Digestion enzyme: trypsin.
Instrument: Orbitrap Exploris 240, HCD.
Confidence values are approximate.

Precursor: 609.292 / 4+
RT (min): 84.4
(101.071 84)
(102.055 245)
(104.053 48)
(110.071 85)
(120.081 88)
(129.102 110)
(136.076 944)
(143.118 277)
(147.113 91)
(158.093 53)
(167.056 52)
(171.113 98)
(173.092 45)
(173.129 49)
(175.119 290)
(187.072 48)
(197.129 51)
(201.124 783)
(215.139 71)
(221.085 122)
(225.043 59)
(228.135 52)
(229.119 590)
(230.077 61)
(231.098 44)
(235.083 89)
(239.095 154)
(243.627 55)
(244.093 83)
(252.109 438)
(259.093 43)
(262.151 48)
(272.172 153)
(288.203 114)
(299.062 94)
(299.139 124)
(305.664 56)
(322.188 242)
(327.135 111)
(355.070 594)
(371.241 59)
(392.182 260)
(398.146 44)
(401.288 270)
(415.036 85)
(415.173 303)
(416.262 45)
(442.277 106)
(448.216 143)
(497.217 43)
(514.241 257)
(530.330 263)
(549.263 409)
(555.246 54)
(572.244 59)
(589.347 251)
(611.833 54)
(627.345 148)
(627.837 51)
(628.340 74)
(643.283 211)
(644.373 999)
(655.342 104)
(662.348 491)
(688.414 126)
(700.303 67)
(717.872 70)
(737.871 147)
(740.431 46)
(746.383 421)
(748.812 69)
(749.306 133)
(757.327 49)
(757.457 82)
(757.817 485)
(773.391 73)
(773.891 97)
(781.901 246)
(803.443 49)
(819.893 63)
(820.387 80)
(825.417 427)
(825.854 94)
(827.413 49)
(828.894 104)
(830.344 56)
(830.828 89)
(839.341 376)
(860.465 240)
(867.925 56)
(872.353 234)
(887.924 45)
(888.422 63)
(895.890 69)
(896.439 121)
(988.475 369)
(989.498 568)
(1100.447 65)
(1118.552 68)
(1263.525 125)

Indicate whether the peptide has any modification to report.
No modifications to list.

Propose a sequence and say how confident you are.
1. NHYVEGGDAGNREDYINELIR	0.99

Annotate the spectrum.
- 102.055: immonium E
- 110.071: immonium H
- 136.076: immonium Y
- 158.093: y1-NH3
- 175.119: y1
- 187.072: internal-EG
- 201.124: internal-VE-CO
- 228.135: internal-IN
- 229.119: internal-VE
- 230.077: internal-GGD
- 235.083: b2-NH3
- 244.093: internal-NE
- 252.109: b2
- 288.203: y2
- 392.182: internal-YVE
- 398.146: b3-NH3
- 401.288: y3
- 415.173: b3
- 497.217: b4-NH3
- 514.241: b4
- 530.330: y4
- 627.345: y5-NH3
- 643.283: b5
- 644.373: y5
- 700.303: b6
- 717.872: y11^2
- 737.871: y12-NH3^2
- 740.431: y6-NH3
- 746.383: y12^2
- 748.812: b14-H2O^2
- 749.306: b14-NH3^2
- 757.327: b7
- 757.457: y6
- 757.817: b14^2
- 773.391: y13-NH3^2
- 773.891: y13-NH3^2 13C
- 781.901: y13^2
- 830.344: b15-H2O^2
- 830.828: b15-NH3^2
- 839.341: b15^2
- 867.925: y15^2
- 872.353: b8
- 887.924: y16-NH3^2
- 888.422: y16-NH3^2 13C
- 895.890: b16^2
- 896.439: y16^2

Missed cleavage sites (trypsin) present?
Number missed: 1, directly after R12.